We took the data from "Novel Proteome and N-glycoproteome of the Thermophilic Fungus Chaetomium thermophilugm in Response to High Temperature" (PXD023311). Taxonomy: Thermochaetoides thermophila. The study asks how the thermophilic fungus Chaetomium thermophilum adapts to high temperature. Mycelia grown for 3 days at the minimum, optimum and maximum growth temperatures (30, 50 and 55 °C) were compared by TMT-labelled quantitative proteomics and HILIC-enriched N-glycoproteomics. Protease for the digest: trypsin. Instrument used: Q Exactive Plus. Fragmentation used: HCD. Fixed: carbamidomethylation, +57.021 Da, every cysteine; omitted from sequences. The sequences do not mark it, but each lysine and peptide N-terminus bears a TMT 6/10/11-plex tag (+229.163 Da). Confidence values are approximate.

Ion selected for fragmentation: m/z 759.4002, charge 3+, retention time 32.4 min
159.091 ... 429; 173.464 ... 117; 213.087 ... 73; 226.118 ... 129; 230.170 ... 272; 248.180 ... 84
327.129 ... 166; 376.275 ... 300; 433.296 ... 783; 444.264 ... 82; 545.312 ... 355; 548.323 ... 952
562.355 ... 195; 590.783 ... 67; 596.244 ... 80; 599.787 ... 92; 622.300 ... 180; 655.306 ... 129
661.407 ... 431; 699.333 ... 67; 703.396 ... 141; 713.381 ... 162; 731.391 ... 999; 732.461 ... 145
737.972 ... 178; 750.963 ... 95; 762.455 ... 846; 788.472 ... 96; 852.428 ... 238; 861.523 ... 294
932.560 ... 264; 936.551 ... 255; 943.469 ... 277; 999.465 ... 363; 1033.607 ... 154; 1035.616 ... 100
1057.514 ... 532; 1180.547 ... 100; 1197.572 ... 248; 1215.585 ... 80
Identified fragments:
* 376.275 = y1
* 433.296 = y2
* 548.323 = y3
* 661.407 = y4
* 762.455 = y5
* 861.523 = y6
* 932.560 = y7
* 1033.607 = y8
* 444.264 = b2
* 545.312 = b3
* 731.391 = b4
* 943.469 = b6
* 1057.514 = b7
* 713.381 = b4-H2O
* 703.396 = a4
* 213.087 = PD internal
* 327.129 = PDN internal
* 159.091 = immonium W
* 230.170 = whole tag
Ranked matches:
1. DVTWPDNWTAVTIDGK | very high
Elemental formula: C98[13C]8H160N22[15N]2O31
Monoisotopic mass: 2275.1890 Da
Intensity explained: 71%
Backbone bonds with an ion: 13 of 15
Protein: Methionine aminopeptidase (CTHT_0017810, G0S2M9)
Residues: 291-306
Protein's organism: Chaetomium thermophilum
Neutral mass: 2275.179 Da